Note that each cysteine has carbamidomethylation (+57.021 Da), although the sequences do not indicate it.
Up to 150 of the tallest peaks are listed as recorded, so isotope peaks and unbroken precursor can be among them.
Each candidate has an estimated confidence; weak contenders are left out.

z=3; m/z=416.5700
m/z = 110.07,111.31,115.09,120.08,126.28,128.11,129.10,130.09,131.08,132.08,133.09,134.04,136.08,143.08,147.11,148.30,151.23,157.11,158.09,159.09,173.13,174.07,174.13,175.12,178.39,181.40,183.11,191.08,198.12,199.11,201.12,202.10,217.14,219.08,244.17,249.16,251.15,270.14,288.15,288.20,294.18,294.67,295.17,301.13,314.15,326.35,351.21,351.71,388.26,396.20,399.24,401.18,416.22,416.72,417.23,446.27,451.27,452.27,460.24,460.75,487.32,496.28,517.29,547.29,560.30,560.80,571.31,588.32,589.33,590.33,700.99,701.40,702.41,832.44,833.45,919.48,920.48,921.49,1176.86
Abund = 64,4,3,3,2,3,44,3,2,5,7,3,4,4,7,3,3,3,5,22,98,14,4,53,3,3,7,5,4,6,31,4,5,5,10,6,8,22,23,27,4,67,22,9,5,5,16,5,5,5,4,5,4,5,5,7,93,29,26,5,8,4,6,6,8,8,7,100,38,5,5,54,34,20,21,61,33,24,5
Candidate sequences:
  KSLSMLHYIR, near certain
Mass error: +2.0 ppm
Protein's organism: Homo sapiens
Residues the ladder does not order: S2-L3
Ions assigned:
imm. H: 110.07
imm. Y: 136.08
y1-H2O: 157.11
y1-NH3: 158.09
SL-CO internal: 173.13
SL-CO internal 13C: 174.13
y1: 175.12
SL-H2O internal: 183.11
SM-CO internal: 191.08
b2-H2O: 198.12
b2-NH3: 199.11
SL internal: 201.12
SM internal: 219.08
LH internal: 251.15
SLS-H2O internal: 270.14
SLS internal: 288.15
y2: 288.20
y4^2: 294.67
y4^2 13C: 295.17
HY internal: 301.13
y5^2: 351.21
y5^2 13C: 351.71
y3: 451.27
y3 13C: 452.27
y7^2: 460.24
y7^2 13C: 460.75
b5: 547.29
y9^2: 560.30
y9^2 13C: 560.80
y4: 588.32
y4 13C: 589.33
y4 13C2: 590.33
y5: 701.40
y5 13C: 702.41
y6: 832.44
y7: 919.48
y7 13C: 920.48
y7 13C2: 921.49

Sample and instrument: The sample under study is from Homo sapiens. Protease used: trypsin. Peptide fragmentation: HCD.